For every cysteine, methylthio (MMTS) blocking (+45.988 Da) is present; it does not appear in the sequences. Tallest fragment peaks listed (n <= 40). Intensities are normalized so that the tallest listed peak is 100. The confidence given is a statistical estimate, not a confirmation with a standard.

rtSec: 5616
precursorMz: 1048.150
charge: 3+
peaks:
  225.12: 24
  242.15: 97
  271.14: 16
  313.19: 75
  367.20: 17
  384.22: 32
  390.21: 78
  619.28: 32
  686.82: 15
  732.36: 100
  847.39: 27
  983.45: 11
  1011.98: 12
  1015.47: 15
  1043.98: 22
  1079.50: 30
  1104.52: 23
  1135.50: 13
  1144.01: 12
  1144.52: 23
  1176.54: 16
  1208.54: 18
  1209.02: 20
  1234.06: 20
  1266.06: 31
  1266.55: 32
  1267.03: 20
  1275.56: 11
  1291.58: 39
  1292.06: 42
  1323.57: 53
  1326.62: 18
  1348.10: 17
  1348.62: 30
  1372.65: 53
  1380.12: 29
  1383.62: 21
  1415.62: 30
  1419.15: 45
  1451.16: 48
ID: LQAALDDEEAGGRPAM(ox)EPGNGSLDLGGDSAGR 0.99
Mods: oxidation on M16
Monoisotopic mass: 3141.4269 Da
Backbone bonds with an ion: 17 of 31
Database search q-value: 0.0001
From protein: Heterogeneous nuclear ribonucleoprotein U (HNRNPU, Q00839)
Residues: 38-69
Organism: Homo sapiens
Neutral mass: 3141.428 Da
Order not fixed by the main ion series: L1-Q2, G12-R13, P14-E17, P18-N20, G21-L23, G26-D28, S29-R32
Annotated peaks:
| m/z | ion |
|---|---|
| 225.12 | b2-NH3 |
| 242.15 | b2 |
| 271.14 | int(QAA) |
| 313.19 | b3 |
| 367.20 | b4-NH3 |
| 384.22 | b4 |
| 390.21 | y4 |
| 619.28 | y7 |
| 686.82 | y15^2 |
| 732.36 | y8 |
| 847.39 | y9 |
| 1011.98 | y22-CH4SO^2 |
| 1015.47 | y21^2 |
| 1043.98 | y22^2 |
| 1079.50 | y23^2 |
| 1104.52 | y12 |
| 1135.50 | y24-NH3^2 |
| 1144.01 | y24^2 |
| 1176.54 | y25-CH4SO^2 |
| 1208.54 | y25^2 |
| 1234.06 | y26-CH4SO^2 |
| 1266.06 | y26^2 |
| 1323.57 | y27^2 |
| 1326.62 | b13 |
| 1348.10 | y28-CH4SO^2 |
| 1372.65 | y15 |
| 1380.12 | y28^2 |
| 1415.62 | y29^2 |
| 1419.15 | y30-CH4SO^2 |
| 1451.16 | y30^2 |

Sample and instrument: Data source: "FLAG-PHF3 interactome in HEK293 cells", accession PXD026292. Taxonomy: Homo sapiens. The peptides come from proteins digested with trypsin. The peptide ions were fragmented by HCD; the mass spectrometer was Q Exactive.